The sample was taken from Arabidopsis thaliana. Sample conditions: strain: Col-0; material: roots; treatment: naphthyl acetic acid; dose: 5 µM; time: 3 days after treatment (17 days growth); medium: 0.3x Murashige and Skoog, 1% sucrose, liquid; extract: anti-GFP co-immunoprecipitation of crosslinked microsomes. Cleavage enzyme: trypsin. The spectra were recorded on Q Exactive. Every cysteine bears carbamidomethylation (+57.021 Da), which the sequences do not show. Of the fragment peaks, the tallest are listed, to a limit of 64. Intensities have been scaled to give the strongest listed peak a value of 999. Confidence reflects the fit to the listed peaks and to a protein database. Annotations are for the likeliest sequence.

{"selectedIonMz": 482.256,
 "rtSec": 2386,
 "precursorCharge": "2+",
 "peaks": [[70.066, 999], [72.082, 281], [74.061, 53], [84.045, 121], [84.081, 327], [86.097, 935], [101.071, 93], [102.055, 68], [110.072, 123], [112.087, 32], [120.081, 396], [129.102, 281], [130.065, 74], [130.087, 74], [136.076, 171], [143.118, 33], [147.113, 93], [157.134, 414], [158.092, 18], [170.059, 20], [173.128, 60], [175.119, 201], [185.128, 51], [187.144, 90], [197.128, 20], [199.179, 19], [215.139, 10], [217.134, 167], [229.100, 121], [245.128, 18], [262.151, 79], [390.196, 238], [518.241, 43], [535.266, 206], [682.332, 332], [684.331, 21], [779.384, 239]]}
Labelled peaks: 175.119 [y1 +R]; 262.151 [y2 +S]; 535.266 [y4 +SW]; 682.332 [y5 +F]; 779.384 [y6 +P]; 390.196 [y6++]; 185.128 [b2 +LA]; 158.092 [y1-NH3]; 245.128 [y2-NH3]; 518.241 [y4-NH3]; 157.134 [a2]; 70.066 [imm P]; 86.097 [imm L/I]; 112.087 [imm R-NH3]; 120.081 [imm F]
Putative peptide: LAPFSWSR
Posterior probability: 99%
Share of listed intensity explained: 64%
Bond coverage: 5 of 7
Protein: (thale cress) hypothetical protein (AT9943_LOCUS12570, A0A7G2EPT8)
Organism: Arabidopsis thaliana
Observed mass: 962.497 Da